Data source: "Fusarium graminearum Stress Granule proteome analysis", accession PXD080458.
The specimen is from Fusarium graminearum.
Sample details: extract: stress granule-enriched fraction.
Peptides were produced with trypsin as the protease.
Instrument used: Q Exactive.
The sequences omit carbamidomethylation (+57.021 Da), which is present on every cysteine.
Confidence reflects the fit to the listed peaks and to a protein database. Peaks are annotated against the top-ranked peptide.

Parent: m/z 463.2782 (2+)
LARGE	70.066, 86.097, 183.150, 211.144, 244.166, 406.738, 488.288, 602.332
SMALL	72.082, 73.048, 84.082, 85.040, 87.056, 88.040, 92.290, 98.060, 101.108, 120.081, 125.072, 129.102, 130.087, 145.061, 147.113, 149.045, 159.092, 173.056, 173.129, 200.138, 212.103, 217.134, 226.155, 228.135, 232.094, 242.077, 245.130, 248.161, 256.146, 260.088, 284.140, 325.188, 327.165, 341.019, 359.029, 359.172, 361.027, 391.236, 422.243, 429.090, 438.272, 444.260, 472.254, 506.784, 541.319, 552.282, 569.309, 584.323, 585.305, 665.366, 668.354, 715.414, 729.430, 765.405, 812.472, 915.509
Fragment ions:
  70.066 immonium P
  84.082 immonium K-17
  86.097 immonium L/I
  87.056 immonium N
  101.108 immonium K
  120.081 immonium F
  129.102 y1-18
  130.087 y1-17
  147.113 y1
  183.150 a2
  211.144 b2
  212.103 internal-NP
  217.134 internal-PF-28
  226.155 y2-18
  228.135 internal-LN
  244.166 y2
  245.130 internal-PF
  325.188 internal-PLN
  359.172 internal-NPF
  391.236 y3
  406.738 y7^2+
  422.243 internal-PLNP
  438.272 b4
  472.254 internal-LNPF
  488.288 y4
  569.309 internal-PLNPF
  585.305 y5-17
  602.332 y5
  665.366 b6-17
  715.414 y6
  812.472 y7
Proposed sequence: LPLNPFPK
Chance of being right: 99%
Alternative assignments: none close
Mods: none
Chemical formula: C46H72N10O10
Monoisotopic mass: 924.5433 Da
Precursor error: -1.6 ppm
Cleavages seen: 7 of 7
Observed mass: 924.542 Da
Order not fixed by the main ion series: none